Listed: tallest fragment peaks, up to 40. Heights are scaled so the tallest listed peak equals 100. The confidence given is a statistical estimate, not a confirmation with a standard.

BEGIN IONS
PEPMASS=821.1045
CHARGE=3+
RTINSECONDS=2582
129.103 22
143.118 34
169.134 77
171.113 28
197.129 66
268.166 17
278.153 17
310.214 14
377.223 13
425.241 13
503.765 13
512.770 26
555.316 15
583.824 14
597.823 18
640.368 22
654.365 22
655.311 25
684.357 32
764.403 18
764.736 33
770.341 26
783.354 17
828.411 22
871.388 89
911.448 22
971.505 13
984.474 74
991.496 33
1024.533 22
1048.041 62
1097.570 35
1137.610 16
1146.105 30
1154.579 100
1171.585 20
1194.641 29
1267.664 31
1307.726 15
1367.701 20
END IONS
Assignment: VAPVIDENDKLIGIITDYDVMK (99%)
Modifications: none | Molecular formula: C110H181N25O36S | Theoretical neutral mass: 2460.2822 Da | Precursor error: +3.9 ppm | Explained intensity: 75% | Backbone bonds with an ion: 12 of 21 | Source protein: CBS domain-containing protein (MMP1016, Q6LYH5) | Protein's organism: Methanococcus maripaludis | Observed mass: 2460.292 Da | Order not fixed by the main ion series: V1-A2, D6-L11, G13-I14, Y18-D19, M21-K22
Explained peaks:
| m/z | ion |
|---|---|
| 278.15 | y2 |
| 377.22 | y3 |
| 655.31 | y5 |
| 770.34 | y6 |
| 871.39 | y7 |
| 984.47 | y8 |
| 1154.58 | y10 |
| 1267.66 | y11 |
| 991.50 | y17(2+) |
| 1048.04 | y18(2+) |
| 1146.11 | y20(2+) |
| 764.40 | y20(3+) |
| 171.11 | b2 |
| 268.17 | b3 |
| 1194.64 | b11 |
| 597.82 | b11(2+) |
| 1307.73 | b12 |
| 654.37 | b12(2+) |
| 129.10 | y1-H2O |
| 143.12 | a2 |
| 169.13 | internal PV-CO |
| 197.13 | internal PV |
| 310.21 | internal PVI |
| 425.24 | internal PVID |
| 764.74 | y20(3+) isotope |

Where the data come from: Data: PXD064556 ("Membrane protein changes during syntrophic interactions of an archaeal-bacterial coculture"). Species listed for the study: Nitratidesulfovibrio vulgaris str. Hildenborough and Methanococcus maripaludis S2. The sample: treatment: monoculture; material: whole cells; medium: CCMA medium, anaerobic, 37 °C; time: stationary phase. The sample was digested using trypsin. The mass spectrometer used was Orbitrap Exploris 480, with HCD as the fragmentation method.